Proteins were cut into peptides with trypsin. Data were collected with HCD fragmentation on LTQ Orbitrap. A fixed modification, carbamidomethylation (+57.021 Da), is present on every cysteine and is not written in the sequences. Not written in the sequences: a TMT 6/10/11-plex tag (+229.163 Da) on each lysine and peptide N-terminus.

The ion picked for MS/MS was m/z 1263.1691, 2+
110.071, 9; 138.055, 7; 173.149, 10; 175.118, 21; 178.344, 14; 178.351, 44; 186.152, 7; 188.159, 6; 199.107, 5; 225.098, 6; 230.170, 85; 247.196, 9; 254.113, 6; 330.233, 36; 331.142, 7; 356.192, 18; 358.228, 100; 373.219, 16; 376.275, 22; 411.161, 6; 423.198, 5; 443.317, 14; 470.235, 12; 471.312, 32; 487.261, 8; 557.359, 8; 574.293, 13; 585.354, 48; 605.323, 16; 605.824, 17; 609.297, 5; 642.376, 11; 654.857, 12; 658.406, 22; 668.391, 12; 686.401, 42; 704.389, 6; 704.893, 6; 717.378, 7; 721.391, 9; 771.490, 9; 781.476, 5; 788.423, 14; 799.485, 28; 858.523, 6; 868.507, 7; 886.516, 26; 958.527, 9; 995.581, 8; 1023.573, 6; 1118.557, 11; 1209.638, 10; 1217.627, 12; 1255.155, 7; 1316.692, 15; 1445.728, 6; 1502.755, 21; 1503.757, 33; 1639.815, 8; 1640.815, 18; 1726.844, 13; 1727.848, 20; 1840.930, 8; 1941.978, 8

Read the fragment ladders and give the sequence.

Taking the precursor at m/z 1263.1691 with its charge of 2+, we get a neutral mass of 2524.324 Da.

y ions read from the C-terminal end; the starting point is water plus a proton (19.018):
y1 175.118: +156.100 = R
y3 373.219: +198.101 = a gap that fits P + T (order open)
y4 487.261: +114.042 = N
y5 574.293: +87.032 = S
y7 788.423: +214.130 = a gap that fits L/I + T (order open)
y9 958.527: +170.104 = a gap that fits A + V, or G + L/I (order open)
y10 1118.557: +160.030 = C(+57.02)
y11 1217.627: +99.070 = V
y12 1316.692: +99.065 = V
y13 1445.728: +129.036 = E
y14 1502.755: +57.027 = G
y15 1639.815: +137.060 = H
y16 1726.844: +87.029 = S
The last y ion falls 798.49 short of MH+, which corresponds to an unassigned stretch

For the b series, read from the N-terminus and start from a proton (1.007):
b1 358.228: +357.221 = Q with the terminal +229.16
b2 471.312: +113.084 = L/I
b3 585.354: +114.042 = N
b4 686.401: +101.047 = T
b5 799.485: +113.084 = L/I
b6 886.516: +87.031 = S
b7 1023.573: +137.057 = H
b ion 1209.638: +186.065 = a gap that fits W, or A + D, or E + G (order open)

Together the steps give QLNTLSHGEVVC[gap 170.104][gap 214.130]SN[gap 198.101]R, with each open stretch written as its mass. L is written for L/I.

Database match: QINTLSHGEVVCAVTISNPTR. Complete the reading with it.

170.104 = AV (calculated 170.106)
214.130 = TI (calculated 214.132)
198.101 = PT (calculated 198.100)
Whole peptide: calculated 2524.327 Da, measured 2524.324.

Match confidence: very high
Fragment assignments: {"y1": 175.118, "y3": 373.219, "y4": 487.261, "y5": 574.293, "y7": 788.423, "y9": 958.527, "y10": 1118.557, "y11": 1217.627, "y12": 1316.692, "y13": 1445.728, "y14": 1502.755, "y15": 1639.815, "y16": 1726.844, "b1": 358.228, "b2": 471.312, "b3": 585.354, "b4": 686.401, "b5": 799.485, "b6": 886.516, "b7": 1023.573, "b9": 1209.638, "b10^2": 654.857, "b11^2": 704.389, "y3-NH3": 356.192, "y4-NH3": 470.235, "b4-H2O": 668.391, "b5-H2O": 781.476, "b6-H2O": 868.507, "a1": 330.233, "a2": 443.317, "a3": 557.359, "a4": 658.406, "a5": 771.490, "a6": 858.523, "a7": 995.581, "internal-PT": 199.107, "internal-SH": 225.098, "internal-VCA": 331.142, "internal-SHGE": 411.161, "internal-HGEV": 423.198, "Imm-H": 110.071, "tag ion": 230.170, "b11^2 isotope": 704.893, "y14 isotope": 1503.757, "y16 isotope": 1727.848}